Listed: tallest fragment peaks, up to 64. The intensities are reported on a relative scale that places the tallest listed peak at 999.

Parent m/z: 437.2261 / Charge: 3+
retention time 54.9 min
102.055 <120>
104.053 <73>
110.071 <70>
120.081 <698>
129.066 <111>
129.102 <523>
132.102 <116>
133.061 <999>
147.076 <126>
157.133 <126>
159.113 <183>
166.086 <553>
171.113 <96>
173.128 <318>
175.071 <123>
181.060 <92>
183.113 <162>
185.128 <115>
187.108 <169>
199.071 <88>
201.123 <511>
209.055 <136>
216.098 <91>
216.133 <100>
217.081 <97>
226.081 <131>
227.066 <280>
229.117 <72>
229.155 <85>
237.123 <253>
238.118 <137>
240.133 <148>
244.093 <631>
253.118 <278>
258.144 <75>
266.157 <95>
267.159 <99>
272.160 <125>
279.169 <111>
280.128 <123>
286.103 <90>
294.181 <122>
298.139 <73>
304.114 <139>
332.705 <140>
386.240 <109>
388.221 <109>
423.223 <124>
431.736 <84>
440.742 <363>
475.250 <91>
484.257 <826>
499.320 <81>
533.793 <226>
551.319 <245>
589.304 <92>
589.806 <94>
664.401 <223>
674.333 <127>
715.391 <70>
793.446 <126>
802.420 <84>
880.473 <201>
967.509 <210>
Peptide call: DQVSSEIKEKF (prob. 99%)
Formula: C57H92N14O21 | Calculated monoisotopic mass: 1308.6561 Da | Explained intensity: 59% | Bonds covered: 9 of 10 | Protein: Very-long-chain 3-oxoacyl-CoA reductase (HSD17B12, Q53GQ0) | Position in protein: 88-98 | Order not fixed by the main ion series: D1-Q2
Peak assignments:
imm E 102.06
imm F 120.08
internal SS-CO 147.08
internal VS-CO 159.11
y1 166.09
internal SS 175.07
internal VS 187.11
internal SE-H2O 199.07
a2 216.10
internal SE 217.08
b2-H2O 226.08
b2-NH3 227.07
internal KE-H2O 240.13
b2 244.09
internal KE 258.14
y4-H2O 2+ 267.16
internal SSE-H2O 286.10
y2 294.18
internal SSE 304.11
y5 2+ 332.71
internal KEK 386.24
y6-H2O 2+ 388.22
y3 423.22
y7-H2O 2+ 431.74
y7 2+ 440.74
y8-H2O 2+ 475.25
y8 2+ 484.26
internal IKEK 499.32
y9 2+ 533.79
y4 551.32
y10-NH3 2+ 589.30
y10-NH3 2+ 13C 589.81
y5 664.40
y6 793.45
y7 880.47
y8 967.51

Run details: The sample material stems from Homo sapiens. Conditions of this sample: material: prefrontal cortex, sarkosyl-insoluble filament extract; clinical group: FTLD-TDP type C; extract: sarkosyl-insoluble, chymotrypsin digest; fraction: 1. Proteins were proteolysed with chymotrypsin. Instrument: Q Exactive Plus; fragmentation: HCD.